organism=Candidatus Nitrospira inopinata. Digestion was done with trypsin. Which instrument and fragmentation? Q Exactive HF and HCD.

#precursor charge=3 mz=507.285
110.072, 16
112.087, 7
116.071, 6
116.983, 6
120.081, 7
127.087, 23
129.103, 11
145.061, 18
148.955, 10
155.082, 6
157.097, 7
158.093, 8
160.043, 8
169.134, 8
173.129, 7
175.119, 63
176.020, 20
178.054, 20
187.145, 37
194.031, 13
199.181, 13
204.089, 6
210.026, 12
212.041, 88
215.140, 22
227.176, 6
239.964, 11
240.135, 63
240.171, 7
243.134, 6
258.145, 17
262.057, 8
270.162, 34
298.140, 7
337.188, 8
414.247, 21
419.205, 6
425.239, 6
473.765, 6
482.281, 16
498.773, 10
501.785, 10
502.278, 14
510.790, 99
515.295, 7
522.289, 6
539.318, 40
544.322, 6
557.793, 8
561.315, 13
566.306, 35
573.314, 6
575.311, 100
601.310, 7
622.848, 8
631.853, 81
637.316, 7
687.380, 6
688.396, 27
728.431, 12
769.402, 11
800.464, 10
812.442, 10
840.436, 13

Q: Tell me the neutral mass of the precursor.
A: That works out to 1518.833 Da: (m/z − 1.00728) × 3.

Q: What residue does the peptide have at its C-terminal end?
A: Arginine (R).

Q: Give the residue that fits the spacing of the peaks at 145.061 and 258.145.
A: The spacing comes out at 113.084. That corresponds to leucine or isoleucine (L/I), residue mass 113.084.

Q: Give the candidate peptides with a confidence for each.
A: (carb)-TLIEGPVLDHARR, 90%

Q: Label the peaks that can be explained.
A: 110.072 -> imm H; 112.087 -> imm R-NH3; 127.087 -> int. GP-CO; 145.061 -> b1; 155.082 -> int. GP; 158.093 -> y1-NH3; 175.119 -> y1; 199.181 -> int. LI-CO; 215.140 -> int. IE-CO; 227.176 -> int. LI; 240.135 -> b2-H2O; 243.134 -> int. IE; 258.145 -> b2; 270.162 -> y4++; 425.239 -> y7-NH3++; 473.765 -> y8-NH3++; 482.281 -> y8++; 501.785 -> y9-H2O++; 502.278 -> y9-NH3++; 510.790 -> y9++; 522.289 -> y4-NH3; 539.318 -> y4; 566.306 -> y10-H2O++; 575.311 -> y10++; 622.848 -> y11-H2O++; 631.853 -> y11++; 637.316 -> y5-NH3; 688.396 -> y12++